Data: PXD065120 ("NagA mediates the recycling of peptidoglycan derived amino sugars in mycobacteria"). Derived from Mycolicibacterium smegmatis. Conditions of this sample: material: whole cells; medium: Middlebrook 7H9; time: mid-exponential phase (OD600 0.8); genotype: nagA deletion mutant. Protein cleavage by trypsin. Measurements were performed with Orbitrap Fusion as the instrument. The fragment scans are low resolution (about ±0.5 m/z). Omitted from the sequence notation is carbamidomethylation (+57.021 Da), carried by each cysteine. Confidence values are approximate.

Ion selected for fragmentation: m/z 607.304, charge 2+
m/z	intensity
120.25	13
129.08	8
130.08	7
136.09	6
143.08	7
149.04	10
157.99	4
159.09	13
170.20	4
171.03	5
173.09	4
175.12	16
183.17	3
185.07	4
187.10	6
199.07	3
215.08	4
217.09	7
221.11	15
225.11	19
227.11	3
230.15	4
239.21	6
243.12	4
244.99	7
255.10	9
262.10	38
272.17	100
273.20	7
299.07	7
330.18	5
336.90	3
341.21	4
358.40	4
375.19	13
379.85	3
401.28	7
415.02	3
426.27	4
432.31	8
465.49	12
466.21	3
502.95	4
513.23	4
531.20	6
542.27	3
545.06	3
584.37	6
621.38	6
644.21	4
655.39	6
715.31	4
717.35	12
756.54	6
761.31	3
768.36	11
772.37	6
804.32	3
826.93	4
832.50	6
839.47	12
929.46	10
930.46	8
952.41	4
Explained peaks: 175.12 y_1, 272.17 y_2, 621.38 y_5, 768.36 y_6, 839.47 y_7, 952.41 y_8, 262.10 b_2, 375.19 b_3, 255.10 y_2-NH3, 244.99 b_2-NH3, 136.09 Y immonium
Sequence: FNLAFYADPR [0.99]
Modifications: none
Intensity explained: 41%
Bond coverage: 6 of 9
Protein match: Amidohydrolase family protein (MSMEG_0445, A0QPM0)
Location: 252-261
Protein's organism: Mycolicibacterium smegmatis
Neutral mass: 1212.593 Da
Order not fixed by the main ion series: F1-N2, Y6-D8